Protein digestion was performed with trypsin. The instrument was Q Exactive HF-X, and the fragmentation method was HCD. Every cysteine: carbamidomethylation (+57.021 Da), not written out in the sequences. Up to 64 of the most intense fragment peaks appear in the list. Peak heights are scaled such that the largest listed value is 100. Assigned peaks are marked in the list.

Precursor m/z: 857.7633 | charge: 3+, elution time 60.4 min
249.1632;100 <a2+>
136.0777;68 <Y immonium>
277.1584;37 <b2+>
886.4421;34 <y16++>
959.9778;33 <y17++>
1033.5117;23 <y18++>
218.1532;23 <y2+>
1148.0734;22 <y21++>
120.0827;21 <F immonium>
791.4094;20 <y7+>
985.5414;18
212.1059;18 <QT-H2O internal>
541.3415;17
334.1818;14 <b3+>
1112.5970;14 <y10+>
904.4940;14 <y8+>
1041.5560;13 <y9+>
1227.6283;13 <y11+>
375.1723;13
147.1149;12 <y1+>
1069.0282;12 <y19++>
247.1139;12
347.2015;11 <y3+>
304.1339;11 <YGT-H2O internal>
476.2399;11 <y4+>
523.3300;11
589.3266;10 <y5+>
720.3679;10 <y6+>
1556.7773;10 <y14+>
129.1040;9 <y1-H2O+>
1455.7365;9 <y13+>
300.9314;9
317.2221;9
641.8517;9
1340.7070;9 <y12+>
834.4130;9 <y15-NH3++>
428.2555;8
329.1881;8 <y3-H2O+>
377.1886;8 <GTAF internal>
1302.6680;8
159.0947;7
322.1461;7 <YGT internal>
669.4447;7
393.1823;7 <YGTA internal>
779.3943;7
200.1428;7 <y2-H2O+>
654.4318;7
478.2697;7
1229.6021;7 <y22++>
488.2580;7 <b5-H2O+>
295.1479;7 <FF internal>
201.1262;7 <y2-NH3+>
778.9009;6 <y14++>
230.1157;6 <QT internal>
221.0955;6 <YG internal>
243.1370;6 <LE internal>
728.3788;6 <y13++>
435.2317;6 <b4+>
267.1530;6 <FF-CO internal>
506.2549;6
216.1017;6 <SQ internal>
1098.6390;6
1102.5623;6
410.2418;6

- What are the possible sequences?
  1) IYGTAFFSQTDLDAHLAMLEEAK	firm

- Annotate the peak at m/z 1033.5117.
  m/z 1033.5117 is due to y18++, that is, the last 18 residues (FFSQTDLDAHLAMLEEAK), charge 2+.

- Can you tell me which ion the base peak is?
  What appears at m/z 249.1632 is a2+, namely the first 2 residues (IY), charge 1+, minus CO.